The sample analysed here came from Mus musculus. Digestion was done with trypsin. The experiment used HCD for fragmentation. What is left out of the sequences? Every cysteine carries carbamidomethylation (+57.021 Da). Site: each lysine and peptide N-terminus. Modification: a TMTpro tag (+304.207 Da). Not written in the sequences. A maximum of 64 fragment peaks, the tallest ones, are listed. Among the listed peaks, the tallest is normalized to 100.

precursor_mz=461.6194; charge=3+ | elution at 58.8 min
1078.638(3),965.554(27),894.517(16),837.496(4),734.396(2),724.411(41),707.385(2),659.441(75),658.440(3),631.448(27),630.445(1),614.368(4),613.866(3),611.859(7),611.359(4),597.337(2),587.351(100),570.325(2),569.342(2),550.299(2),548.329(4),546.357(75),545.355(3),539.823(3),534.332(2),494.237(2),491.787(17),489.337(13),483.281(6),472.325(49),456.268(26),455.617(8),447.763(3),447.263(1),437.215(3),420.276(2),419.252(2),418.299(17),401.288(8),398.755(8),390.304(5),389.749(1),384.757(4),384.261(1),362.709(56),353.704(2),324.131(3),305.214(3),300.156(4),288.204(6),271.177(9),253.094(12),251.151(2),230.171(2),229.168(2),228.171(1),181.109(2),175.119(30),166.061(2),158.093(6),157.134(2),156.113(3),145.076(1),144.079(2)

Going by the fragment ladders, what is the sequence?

The neutral mass calculated from the precursor m/z 461.6194 and charge 3+ is 1381.836 Da.

y ladder as read from the C-terminus, with water plus a proton (19.018) as the base:
y1 175.119: +156.101 = R
y2 288.204: +113.085 = L/I
y3 401.288: +113.084 = L/I
y4 472.325: +71.037 = A
y5 587.351: +115.026 = D
y6 724.411: +137.060 = H
y7 837.496: +113.085 = L/I
y8 894.517: +57.021 = G
y9 965.554: +71.037 = A
Step from the final y ion to the whole peptide (MH+): 417.29 = L/I with the terminal +304.21

b series, N-terminal residue first, counted from a proton (1.007):
b1 418.299: +417.292 = L/I with the terminal +304.21
b2 489.337: +71.038 = A
b3 546.357: +57.020 = G
b4 659.441: +113.084 = L/I

Peptide matched to the spectrum: LAGLHDAILR, computed mass 1381.837 Da. Telling L from I takes more than these masses.

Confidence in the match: near certain
Ions assigned: 158.093 [y1-NH3]; 175.119 [y1]; 251.151 [int(LH)]; 253.094 [int(HD)]; 271.177 [y2-NH3]; 288.204 [y2]; 300.156 [int(DAI)]; 305.214 [cleaved tag]; 324.131 [int(HDA)]; 353.704 [y6-H2O 2+]; 362.709 [y6 2+]; 384.261 [y3-NH3]; 389.749 [b5-H2O 2+]; 390.304 [a1]; 398.755 [b5 2+]; 401.288 [y3]; 418.299 [b1]; 419.252 [y7 2+]; 437.215 [int(LHDA)]; 447.263 [b6-H2O 2+]; 447.763 [y8 2+]; 455.617 [prec-H2O 3+]; 456.268 [b6 2+]; 472.325 [y4]; 483.281 [y9 2+]; 489.337 [b2]; 491.787 [b7 2+]; 546.357 [b3]; 548.329 [b8 2+]; 569.342 [y5-H2O]; 570.325 [y5-NH3]; 587.351 [y5]; 631.448 [a4]; 659.441 [b4]; 707.385 [y6-NH3]; 724.411 [y6]; 837.496 [y7]; 894.517 [y8]; 965.554 [y9]